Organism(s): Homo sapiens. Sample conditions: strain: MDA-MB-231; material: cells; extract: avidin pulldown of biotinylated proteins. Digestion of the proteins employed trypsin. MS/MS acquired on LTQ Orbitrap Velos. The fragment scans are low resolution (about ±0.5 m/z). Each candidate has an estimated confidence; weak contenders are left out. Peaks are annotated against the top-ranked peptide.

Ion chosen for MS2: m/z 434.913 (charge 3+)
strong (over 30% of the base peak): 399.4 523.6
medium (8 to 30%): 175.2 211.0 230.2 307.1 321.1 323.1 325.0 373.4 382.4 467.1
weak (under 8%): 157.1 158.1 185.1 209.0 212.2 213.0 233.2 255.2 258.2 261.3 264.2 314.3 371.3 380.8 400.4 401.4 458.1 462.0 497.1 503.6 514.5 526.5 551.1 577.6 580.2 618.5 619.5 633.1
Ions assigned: 618.5 [y5]; 467.1 [y8 2+]; 523.6 [y9 2+]; 371.3 [b3]; 230.2 [a2]
Sequence: (+57.02)-SLLSNLDEVKK
P(correct): 80%
Lower-ranked matches: nothing close
Neutral mass: 1301.717 Da